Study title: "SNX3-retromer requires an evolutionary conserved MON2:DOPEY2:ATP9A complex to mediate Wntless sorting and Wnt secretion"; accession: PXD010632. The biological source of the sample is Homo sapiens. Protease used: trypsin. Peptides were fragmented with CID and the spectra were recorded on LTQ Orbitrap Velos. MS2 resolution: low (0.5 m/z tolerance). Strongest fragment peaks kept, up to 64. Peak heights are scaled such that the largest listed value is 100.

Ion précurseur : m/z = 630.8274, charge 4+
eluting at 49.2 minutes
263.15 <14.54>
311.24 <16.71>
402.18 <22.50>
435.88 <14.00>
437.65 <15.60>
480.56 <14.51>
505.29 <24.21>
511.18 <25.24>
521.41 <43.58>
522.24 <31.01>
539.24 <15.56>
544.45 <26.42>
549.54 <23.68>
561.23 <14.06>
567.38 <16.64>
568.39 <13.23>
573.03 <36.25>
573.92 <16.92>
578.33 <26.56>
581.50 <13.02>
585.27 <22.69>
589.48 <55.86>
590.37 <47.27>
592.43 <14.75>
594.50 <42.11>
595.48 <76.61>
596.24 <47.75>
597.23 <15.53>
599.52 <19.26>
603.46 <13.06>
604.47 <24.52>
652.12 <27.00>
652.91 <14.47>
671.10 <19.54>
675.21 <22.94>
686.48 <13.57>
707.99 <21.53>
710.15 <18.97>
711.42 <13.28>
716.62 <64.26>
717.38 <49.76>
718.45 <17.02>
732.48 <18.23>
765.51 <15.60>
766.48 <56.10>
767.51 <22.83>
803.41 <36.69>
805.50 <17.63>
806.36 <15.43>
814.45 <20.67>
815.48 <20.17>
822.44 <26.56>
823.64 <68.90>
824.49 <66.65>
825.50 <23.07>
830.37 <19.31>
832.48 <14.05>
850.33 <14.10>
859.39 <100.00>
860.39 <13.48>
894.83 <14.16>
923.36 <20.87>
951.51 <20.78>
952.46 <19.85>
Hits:
#1 LR(+10.01)PGALGGAADVEDTK(+8.01)EGEDEAK(+8.01)R(+10.01) | secure
Mods: a heavy SILAC label on R2, a heavy SILAC label on K16, a heavy SILAC label on K23 and a heavy SILAC label on R24 | Chemical formula: C78[13C]24H170N20[15N]12O40 | Precursor mass error: +4.1 ppm | Intensity explained: 28% | From protein: 1-phosphatidylinositol 4,5-bisphosphate phosphodiesterase beta-3 (PLCB3, Q01970) | Location: 1007-1030 | Species: Homo sapiens | Precursor neutral mass: 2519.280 Da
Peak labels:
y4	521.41
y6	765.51
y7	822.44
y8	951.51
y13²⁺	766.48
y14²⁺	823.64
y15²⁺	859.39
y16²⁺	894.83
y17²⁺	923.36
b5	505.29
b8	732.48
b9	803.41
b9²⁺	402.18
b2-NH3	263.15